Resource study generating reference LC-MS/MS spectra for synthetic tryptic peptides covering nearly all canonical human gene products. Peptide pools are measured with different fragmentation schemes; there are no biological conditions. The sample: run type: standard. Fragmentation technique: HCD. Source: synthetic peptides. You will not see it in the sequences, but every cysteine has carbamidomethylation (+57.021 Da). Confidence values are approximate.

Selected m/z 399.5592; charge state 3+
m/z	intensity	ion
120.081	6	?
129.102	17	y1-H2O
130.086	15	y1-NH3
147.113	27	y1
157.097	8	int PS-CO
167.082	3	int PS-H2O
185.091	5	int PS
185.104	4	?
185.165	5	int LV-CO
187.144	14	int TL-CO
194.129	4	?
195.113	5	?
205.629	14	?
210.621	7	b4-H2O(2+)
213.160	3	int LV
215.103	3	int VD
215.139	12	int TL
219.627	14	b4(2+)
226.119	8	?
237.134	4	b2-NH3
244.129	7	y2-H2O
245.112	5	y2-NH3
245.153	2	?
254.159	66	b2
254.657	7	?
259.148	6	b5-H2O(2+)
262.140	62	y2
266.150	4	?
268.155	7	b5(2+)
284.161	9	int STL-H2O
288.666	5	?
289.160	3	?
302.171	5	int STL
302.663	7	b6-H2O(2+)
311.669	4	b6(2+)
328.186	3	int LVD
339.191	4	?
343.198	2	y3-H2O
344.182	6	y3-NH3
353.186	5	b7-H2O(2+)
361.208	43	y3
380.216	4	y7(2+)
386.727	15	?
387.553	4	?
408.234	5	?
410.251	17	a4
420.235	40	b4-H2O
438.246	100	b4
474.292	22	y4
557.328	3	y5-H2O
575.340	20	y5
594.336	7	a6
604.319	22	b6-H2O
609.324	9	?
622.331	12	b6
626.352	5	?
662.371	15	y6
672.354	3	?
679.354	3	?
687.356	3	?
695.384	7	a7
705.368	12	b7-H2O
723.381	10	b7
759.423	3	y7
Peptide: PRPSPSTLVDK, confident
Modifications: none
Chemical formula: C52H89N15O17
Error: -0.3 ppm
Matched intensity: 85%
Bond coverage: 8 of 10
Residues the ladder does not order: P1-R2, P3-S4